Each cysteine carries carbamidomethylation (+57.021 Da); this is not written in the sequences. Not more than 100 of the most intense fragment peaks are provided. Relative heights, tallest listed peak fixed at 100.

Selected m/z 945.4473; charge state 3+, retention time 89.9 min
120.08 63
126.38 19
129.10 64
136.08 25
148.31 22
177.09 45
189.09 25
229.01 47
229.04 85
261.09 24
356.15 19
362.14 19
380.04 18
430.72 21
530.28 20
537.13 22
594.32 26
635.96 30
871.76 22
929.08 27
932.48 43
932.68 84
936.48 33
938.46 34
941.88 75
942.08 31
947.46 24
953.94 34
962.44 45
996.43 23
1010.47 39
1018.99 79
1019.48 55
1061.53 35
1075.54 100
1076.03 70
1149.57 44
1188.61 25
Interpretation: KRAVEFQEAQAYADDNSLLFMETSA (90%)
Mods: none
Theoretical neutral mass: 2833.3229 Da
Intensity explained: 33%
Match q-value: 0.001
Taxon: Homo sapiens
Precursor neutral mass: 2833.320 Da
Residues whose order the peaks leave open: K1-A9, A11-S17, F20-T23, S24-A25
Annotated peaks: 1075.54 b19^2, 1018.99 b18^2, 120.08 imm(F), 177.09 y2, 962.44 b17^2, 1010.47 b18-17^2, 953.94 b17-17^2, 594.32 b10^2, 136.08 imm(Y), 530.28 b9^2, 362.14 internal-MET

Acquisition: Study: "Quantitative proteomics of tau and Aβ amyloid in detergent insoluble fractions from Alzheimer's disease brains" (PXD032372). Sampled organism(s): Homo sapiens. The peptides come from proteins digested with Lys-N. Spectra were recorded on Orbitrap Eclipse using HCD fragmentation.